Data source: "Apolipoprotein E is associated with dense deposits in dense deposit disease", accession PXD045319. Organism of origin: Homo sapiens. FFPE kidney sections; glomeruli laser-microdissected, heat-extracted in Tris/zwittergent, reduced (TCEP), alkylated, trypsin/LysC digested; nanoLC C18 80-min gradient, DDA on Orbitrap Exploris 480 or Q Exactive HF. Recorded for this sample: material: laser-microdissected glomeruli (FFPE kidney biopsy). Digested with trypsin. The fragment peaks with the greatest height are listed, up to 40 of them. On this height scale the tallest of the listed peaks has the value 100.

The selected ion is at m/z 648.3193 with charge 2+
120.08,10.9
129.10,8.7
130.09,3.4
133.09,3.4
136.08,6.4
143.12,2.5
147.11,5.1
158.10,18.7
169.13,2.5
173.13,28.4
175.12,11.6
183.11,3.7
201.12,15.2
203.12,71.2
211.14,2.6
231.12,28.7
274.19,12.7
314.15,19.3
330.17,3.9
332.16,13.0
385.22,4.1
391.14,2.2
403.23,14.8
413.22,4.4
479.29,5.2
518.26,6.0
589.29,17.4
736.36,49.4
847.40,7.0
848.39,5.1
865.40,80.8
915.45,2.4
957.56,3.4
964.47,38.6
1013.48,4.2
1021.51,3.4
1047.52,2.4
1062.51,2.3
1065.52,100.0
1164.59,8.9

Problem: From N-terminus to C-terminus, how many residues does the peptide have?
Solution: 11 residues long.

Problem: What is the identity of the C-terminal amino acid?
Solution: It is arginine (R).

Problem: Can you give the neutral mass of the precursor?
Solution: The m/z less the proton mass (1.00728), all multiplied by 2, is 1294.624 Da.

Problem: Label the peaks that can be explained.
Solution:
- 1065.52: y9
- 865.40: y7
- 203.12: a2
- 736.36: y6
- 964.47: y8
- 231.12: b2
- 173.13: internal VT-CO
- 314.15: b3-H2O
- 589.29: y5
- 201.12: internal VT
- 403.23: y3
- 332.16: b3
- 274.19: y2
- 175.12: y1
- 120.08: imm F
- 1164.59: y10
- 847.40: y7-H2O
- 518.26: y4
- 413.22: b4-H2O
- 385.22: y3-H2O
- 330.17: internal TVE
- 183.11: internal VT-H2O
- 1047.52: y9-H2O

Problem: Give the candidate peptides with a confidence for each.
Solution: MVTVEFADEVR, 99%

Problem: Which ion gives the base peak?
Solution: Peak m/z 1065.52 -> y9: the last 9 residues (TVEFADEVR), charge 1+.

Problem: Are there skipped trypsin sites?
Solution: It has none.

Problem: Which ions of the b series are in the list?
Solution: b2 and b3.